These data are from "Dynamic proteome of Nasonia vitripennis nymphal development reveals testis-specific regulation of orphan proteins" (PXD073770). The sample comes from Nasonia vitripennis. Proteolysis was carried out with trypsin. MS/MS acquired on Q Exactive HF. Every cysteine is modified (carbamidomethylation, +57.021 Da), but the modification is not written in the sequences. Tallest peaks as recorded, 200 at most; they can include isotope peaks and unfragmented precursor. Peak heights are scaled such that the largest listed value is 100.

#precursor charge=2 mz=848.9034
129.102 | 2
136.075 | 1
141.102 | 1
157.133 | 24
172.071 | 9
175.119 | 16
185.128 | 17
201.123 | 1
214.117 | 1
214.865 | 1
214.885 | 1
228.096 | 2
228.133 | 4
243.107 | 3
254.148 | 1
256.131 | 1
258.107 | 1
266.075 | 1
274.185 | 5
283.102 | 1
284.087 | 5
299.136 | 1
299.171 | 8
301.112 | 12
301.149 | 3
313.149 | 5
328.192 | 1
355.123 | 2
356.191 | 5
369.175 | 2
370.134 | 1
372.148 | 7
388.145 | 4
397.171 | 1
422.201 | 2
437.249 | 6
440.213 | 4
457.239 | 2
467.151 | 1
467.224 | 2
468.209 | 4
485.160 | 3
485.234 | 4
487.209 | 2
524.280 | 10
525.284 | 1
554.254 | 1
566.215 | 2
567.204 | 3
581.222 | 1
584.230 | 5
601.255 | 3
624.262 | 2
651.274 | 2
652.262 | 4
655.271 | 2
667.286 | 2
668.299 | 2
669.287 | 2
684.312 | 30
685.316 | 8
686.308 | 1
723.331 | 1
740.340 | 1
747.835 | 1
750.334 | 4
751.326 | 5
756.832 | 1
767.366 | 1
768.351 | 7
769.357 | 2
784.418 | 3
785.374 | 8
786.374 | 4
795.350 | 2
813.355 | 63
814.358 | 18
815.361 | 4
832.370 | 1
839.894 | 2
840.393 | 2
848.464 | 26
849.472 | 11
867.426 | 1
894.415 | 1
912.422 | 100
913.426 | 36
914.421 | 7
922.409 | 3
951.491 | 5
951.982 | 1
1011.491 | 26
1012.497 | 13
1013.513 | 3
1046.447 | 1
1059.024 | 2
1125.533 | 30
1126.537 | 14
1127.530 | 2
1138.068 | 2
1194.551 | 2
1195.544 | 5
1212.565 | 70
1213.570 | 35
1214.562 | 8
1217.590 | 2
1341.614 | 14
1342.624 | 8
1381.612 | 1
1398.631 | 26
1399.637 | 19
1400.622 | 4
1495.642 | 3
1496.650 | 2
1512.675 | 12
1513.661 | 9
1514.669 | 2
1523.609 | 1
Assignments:
| m/z | ion |
|---|---|
| 175.119 | y1 +R |
| 274.185 | y2 +V |
| 437.249 | y3 +Y |
| 524.280 | y4 +S |
| 684.312 | y5 +C |
| 813.355 | y6 +E |
| 912.422 | y7 +V |
| 1011.491 | y8 +V |
| 1125.533 | y9 +N |
| 1212.565 | y10 +S |
| 1341.614 | y11 +E |
| 1398.631 | y12 +G |
| 1512.675 | y13 +N |
| 756.832 | y13 2+ |
| 185.128 | b2 +AL |
| 299.171 | b3 +N |
| 356.191 | b4 +G |
| 485.234 | b5 +E |
| 686.308 | b7 +SN |
| 785.374 | b8 +V |
| 667.286 | y5-NH3 |
| 795.350 | y6-H2O |
| 894.415 | y7-H2O |
| 1194.551 | y10-H2O |
| 1195.544 | y10-NH3 |
| 1381.612 | y12-NH3 |
| 1495.642 | y13-NH3 |
| 747.835 | y13-H2O 2+ |
| 467.224 | b5-H2O |
| 468.209 | b5-NH3 |
| 554.254 | b6-H2O |
| 668.299 | b7-H2O |
| 669.287 | b7-NH3 |
| 767.366 | b8-H2O |
| 768.351 | b8-NH3 |
| 867.426 | b9-NH3 |
| 157.133 | a2 |
| 457.239 | a5 |
| 839.894 | precursor-H2O 2+ |
| 840.393 | precursor-NH3 2+ |
| 172.071 | internal NG |
| 214.117 | internal NV |
| 228.133 | internal LN |
| 283.102 | internal NGE-H2O |
| 301.112 | internal NGE |
| 301.149 | internal SNV |
| 388.145 | internal NGES |
| 136.075 | immonium Y |
| 525.284 | y4 13C |
| 685.316 | y5 13C |
| 769.357 | b8-NH3 13C |
| 786.374 | b8 13C |
| 814.358 | y6 13C |
| 815.361 | y6 13C2 |
| 913.426 | y7 13C |
| 914.421 | y7 13C2 |
| 1012.497 | y8 13C |
| 1126.537 | y9 13C |
| 1213.570 | y10 13C |
| 1342.624 | y11 13C |
| 1399.637 | y12 13C |
| 1496.650 | y13-NH3 13C |
Candidate peptides:
1. ALNGESNVVECSYVR - 99%
Mass error: +2.1 ppm | Intensity explained: 81% | Backbone bonds with an ion: 13 of 14 | Protein: Malate dehydrogenase (A0A7M7Q803) | Measured neutral mass: 1695.792 Da | Stretches of unproven order: A1-L2